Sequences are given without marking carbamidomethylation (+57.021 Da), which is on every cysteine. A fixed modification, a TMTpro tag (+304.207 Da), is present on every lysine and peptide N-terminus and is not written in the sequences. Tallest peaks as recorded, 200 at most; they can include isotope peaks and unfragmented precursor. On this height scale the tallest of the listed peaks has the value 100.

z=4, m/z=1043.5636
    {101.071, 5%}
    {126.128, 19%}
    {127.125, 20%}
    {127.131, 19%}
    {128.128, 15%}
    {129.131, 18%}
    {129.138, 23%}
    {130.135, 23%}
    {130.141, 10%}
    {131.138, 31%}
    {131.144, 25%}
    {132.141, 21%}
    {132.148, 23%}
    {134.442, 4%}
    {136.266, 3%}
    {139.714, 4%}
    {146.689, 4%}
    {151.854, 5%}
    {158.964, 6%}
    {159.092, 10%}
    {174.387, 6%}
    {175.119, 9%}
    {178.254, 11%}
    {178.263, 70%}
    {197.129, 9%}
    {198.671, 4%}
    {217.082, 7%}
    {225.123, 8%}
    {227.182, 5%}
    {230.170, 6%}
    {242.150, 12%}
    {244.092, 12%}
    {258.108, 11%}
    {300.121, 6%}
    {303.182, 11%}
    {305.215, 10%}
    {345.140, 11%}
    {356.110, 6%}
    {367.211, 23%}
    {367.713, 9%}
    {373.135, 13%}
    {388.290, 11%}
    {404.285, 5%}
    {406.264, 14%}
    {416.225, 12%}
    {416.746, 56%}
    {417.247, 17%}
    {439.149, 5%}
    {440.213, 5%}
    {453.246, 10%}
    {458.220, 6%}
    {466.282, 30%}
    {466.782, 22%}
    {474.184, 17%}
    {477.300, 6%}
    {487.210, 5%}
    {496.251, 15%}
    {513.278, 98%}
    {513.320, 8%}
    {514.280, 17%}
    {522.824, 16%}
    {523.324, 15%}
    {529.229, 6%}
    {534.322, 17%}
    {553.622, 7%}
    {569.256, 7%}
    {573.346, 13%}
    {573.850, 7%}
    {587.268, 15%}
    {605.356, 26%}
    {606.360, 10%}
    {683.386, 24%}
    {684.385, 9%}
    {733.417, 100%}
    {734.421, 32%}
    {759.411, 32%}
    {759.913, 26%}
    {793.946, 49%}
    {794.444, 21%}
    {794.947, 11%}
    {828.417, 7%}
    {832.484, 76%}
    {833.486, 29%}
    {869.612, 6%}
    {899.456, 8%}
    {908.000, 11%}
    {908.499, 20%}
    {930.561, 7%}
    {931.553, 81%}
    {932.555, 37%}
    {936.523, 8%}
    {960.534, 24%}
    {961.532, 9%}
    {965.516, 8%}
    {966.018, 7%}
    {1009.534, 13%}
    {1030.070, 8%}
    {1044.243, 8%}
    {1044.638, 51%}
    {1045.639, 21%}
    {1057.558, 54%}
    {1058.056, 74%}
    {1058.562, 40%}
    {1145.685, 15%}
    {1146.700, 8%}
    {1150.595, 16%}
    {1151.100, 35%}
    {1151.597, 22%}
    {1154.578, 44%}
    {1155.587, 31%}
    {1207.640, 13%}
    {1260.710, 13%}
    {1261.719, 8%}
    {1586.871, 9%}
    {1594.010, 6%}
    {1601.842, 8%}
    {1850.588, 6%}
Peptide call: TAGAQVVLTDQELQLWPSDLDKPSASEGLPPGSR
P(correct): 0.99
Close rivals: none found
Modified residues: only the fixed ones | Calculated monoisotopic mass: 4170.2094 Da | Precursor mass error: +3.8 ppm | Intensity explained: 69% | Source protein: 2',3'-cyclic-nucleotide 3'-phosphodiesterase (Cnp, P16330) | Position in protein: 294-327 | Observed mass: 4170.225 Da | Order not shown by the fragments: L8-T9, Q11-L15, P17-S18, L20-D21, P23-A25, S26-E27, G28-L29, P31-S33
Identified fragments: immonium Q at 101.071; reporter ion at 126.128; reporter ion at 127.125; reporter ion at 127.131; reporter ion at 128.128; reporter ion at 129.131; reporter ion at 129.138; reporter ion at 130.135; reporter ion at 130.141; reporter ion at 131.138; reporter ion at 131.144; reporter ion at 132.141; reporter ion at 132.148; immonium W at 159.092; y1 at 175.119; int(TD) at 217.082; int(LQ) at 242.150; int(DQ) at 244.092; int(QE) at 258.108; int(PSD) at 300.121; whole tag at 305.215; int(TDQ) at 345.140; int(DQE) at 373.135; b1 at 406.264; y4 at 416.225; int(TDQE) at 474.184; b2 at 477.300; y5-NH3 at 496.251; y5 at 513.278; y5+i at 514.280; int(PSASEG) at 529.229; b3 at 534.322; b4 at 605.356; b4+i at 606.360; y7 at 683.386; y7+i at 684.385; b5 at 733.417; b5+i at 734.421; y13²⁺ at 793.946; y13²⁺+i at 794.444; y13²⁺+2i at 794.947; b6 at 832.484; b6+i at 833.486; y9 at 899.456; y15²⁺ at 908.000; y15²⁺+i at 908.499; b7 at 931.553; b7+i at 932.555; int(PSDLDK) at 960.534; int(PSDLDK)+i at 961.532; y16²⁺ at 965.516; y16²⁺+i at 966.018; y18²⁺ at 1057.558; y18²⁺+i at 1058.056; y18²⁺+2i at 1058.562; b9 at 1145.685; y19²⁺ at 1150.595; y19²⁺+i at 1151.100; y19²⁺+2i at 1151.597; y12 at 1154.578; y12+i at 1155.587; b10 at 1260.710; b10+i at 1261.719; y13 at 1586.871

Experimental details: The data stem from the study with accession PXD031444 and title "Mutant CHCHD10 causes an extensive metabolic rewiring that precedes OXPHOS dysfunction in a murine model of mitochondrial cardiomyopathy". Sample source (organism): Mus musculus. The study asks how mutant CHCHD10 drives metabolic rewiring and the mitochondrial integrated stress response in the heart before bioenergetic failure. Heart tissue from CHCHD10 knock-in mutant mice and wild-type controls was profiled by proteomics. The sample: material: heart. The peptides come from proteins digested with trypsin. Peptides were fragmented with HCD and the spectra were recorded on Orbitrap Fusion Lumos.